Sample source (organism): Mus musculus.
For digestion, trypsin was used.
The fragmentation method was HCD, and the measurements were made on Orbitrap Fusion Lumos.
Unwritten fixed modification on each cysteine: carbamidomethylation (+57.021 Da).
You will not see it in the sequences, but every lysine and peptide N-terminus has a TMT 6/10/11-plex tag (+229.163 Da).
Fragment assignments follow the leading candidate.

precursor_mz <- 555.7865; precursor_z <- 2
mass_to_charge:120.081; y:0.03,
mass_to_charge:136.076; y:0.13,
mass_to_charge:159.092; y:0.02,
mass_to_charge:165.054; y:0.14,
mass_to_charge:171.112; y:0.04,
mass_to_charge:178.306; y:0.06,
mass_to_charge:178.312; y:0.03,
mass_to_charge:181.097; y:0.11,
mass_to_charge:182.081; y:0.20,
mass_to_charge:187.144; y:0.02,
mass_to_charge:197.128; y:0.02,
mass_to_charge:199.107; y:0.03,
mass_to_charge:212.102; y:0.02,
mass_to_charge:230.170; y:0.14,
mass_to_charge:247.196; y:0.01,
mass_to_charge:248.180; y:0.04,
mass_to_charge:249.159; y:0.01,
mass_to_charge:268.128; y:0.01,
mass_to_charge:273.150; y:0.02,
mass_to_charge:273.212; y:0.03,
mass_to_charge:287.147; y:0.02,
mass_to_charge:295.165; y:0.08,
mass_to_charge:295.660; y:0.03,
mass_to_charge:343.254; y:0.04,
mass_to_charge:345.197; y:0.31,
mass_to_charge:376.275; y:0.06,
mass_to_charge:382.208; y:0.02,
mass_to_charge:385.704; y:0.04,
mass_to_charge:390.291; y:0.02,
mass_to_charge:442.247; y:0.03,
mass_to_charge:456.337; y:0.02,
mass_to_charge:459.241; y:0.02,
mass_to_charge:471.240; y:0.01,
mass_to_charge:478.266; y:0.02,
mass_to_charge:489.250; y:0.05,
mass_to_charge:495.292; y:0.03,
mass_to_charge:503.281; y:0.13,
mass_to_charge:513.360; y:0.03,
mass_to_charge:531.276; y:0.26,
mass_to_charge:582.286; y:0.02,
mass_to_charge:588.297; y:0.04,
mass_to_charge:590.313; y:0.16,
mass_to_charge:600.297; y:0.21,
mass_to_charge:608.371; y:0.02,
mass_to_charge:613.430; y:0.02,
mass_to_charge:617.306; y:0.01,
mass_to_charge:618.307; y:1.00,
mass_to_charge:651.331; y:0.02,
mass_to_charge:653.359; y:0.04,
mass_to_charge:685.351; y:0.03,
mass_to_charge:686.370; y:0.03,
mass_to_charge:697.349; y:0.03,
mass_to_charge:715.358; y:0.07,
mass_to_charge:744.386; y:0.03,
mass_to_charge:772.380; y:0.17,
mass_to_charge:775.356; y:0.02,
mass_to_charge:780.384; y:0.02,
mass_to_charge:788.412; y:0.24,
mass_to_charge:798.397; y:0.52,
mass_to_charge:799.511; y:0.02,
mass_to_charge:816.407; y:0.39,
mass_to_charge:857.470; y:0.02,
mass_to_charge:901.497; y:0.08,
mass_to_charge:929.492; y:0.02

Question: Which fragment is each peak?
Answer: 182.081: y1; 295.165: y2; 345.197: b1; 531.276: b2; 618.307: b3; 715.358: b4; 816.407: b5; 929.492: b6; 600.297: b3-H2O; 697.349: b4-H2O; 798.397: b5-H2O; 503.281: a2; 590.313: a3; 788.412: a5; 901.497: a6; 171.112: internal PT-CO; 181.097: internal PT-H2O; 199.107: internal PT; 136.076: immonium Y; 159.092: immonium W; 230.170: whole tag

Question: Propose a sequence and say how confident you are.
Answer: {"DWSPTLY": "99%"}